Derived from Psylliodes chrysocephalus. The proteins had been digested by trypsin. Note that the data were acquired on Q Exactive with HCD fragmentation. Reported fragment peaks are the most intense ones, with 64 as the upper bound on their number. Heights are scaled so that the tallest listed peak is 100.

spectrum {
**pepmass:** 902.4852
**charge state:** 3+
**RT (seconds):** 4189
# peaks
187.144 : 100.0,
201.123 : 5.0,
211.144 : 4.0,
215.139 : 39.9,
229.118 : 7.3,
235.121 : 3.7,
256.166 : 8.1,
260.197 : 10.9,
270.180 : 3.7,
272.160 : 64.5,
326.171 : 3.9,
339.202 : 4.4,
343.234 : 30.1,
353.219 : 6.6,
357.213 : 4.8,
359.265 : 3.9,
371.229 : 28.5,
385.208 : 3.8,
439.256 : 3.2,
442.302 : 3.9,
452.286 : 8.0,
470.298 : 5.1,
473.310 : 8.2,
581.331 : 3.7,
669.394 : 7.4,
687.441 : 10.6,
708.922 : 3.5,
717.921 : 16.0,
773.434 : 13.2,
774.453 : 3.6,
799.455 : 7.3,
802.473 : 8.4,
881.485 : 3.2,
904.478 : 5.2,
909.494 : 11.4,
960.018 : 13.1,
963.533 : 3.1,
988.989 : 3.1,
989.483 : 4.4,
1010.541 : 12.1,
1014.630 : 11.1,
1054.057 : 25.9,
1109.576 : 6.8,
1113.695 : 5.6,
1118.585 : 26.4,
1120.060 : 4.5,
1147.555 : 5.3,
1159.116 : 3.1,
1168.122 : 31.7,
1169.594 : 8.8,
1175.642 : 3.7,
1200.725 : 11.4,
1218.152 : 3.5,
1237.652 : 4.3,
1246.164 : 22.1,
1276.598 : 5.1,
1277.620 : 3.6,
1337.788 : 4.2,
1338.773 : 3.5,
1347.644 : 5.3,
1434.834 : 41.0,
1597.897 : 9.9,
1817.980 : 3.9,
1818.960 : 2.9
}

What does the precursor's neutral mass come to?
2704.434 Da, where the mass equals 3 times (m/z − 1.00728).

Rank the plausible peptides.
TIGVVESTTGYYPHSVLVDTINVLK
Estimated confidence: firm
Competing matches: nothing close

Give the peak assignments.
260.197 is y2 +LK, 359.265 is y3 +V, 473.310 is y4 +N, 687.441 is y6 +TI, 802.473 is y7 +D, 1014.630 is y9 +LV, 1113.695 is y10 +V, 1200.725 is y11 +S, 1337.788 is y12 +H, 669.394 is y12²⁺, 1434.834 is y13 +P, 717.921 is y13²⁺, 1597.897 is y14 +Y, 799.455 is y14²⁺, 1817.980 is y16 +GY, 909.494 is y16²⁺, 960.018 is y17²⁺ +T, 1010.541 is y18²⁺ +T, 1054.057 is y19²⁺ +S, 1118.585 is y20²⁺ +E, 1168.122 is y21²⁺ +V, 1246.164 is y23²⁺ +GV, 215.139 is b2 +TI, 272.160 is b3 +G, 371.229 is b4 +V, 470.298 is b5 +V, 708.922 is y13-H2O²⁺, 1109.576 is y20-H2O²⁺, 1159.116 is y21-H2O²⁺, 1237.652 is y23-NH3²⁺, 353.219 is b4-H2O, 452.286 is b5-H2O, 581.331 is b6-H2O, 187.144 is a2, 343.234 is a4, 442.302 is a5, 201.123 is int. VE-CO, 229.118 is int. VE, 235.121 is int. PH, 256.166 is int. GVV, 270.180 is int. IGV, 385.208 is int. GVVE

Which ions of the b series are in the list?
b2, b3, b4 and b5.

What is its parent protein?
Uncharacterized protein (PSYICH_LOCUS4182, A0A9P0CP72), residues 266 to 290.

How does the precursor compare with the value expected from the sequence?
Against the calculated m/z of 902.4847, the error is +0.5 ppm.

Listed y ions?
y2, y3, y4, y6, y7, y9, y10, y11, y12, y13, y14, y16, y17, y18, y19, y20, y21 and y23.